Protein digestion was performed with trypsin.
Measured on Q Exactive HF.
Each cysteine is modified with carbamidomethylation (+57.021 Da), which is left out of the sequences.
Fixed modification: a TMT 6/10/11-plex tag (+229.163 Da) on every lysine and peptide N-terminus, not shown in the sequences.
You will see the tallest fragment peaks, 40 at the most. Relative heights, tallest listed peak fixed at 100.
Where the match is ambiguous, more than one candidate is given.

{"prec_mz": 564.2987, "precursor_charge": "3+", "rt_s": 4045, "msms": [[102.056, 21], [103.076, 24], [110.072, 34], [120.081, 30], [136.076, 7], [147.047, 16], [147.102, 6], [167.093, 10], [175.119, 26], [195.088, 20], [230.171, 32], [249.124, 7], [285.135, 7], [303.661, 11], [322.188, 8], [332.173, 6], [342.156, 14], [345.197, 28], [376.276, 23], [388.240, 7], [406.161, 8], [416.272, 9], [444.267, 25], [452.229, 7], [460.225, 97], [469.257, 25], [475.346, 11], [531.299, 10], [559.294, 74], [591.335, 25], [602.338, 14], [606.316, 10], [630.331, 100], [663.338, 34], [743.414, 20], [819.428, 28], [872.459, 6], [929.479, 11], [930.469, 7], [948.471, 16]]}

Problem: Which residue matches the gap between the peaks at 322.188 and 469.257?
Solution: The separation is 147.069, consistent with phenylalanine (F) at residue mass 147.068.

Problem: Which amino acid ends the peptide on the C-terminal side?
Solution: That is arginine (R).

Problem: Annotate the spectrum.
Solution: 175.119 [y1], 322.188 [y2], 469.257 [y3], 606.316 [y4], 303.661 [y4(2+)], 663.338 [y5], 332.173 [y5(2+)], 819.428 [y7], 948.471 [y8], 345.197 [b1], 460.225 [b2], 559.294 [b3], 630.331 [b4], 743.414 [b5], 872.459 [b6], 929.479 [b7], 452.229 [y3-17], 930.469 [y8-18], 531.299 [a3], 602.338 [a4], 167.093 [internal-GH-28], 195.088 [internal-GH], 285.135 [internal-HF], 342.156 [internal-GHF], 102.056 [immonium E], 110.072 [immonium H], 120.081 [immonium F], 230.171 [tag ion]

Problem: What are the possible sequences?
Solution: DDVALEGVGHFFR (0.99)

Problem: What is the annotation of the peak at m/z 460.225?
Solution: That's b2 at m/z 460.225, in other words the first 2 residues (DD), charge 1+.

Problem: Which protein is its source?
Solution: Ferritin light chain 1 (Ftl1, P29391), residues 41 to 53 (other genes whose proteins hold it: 5).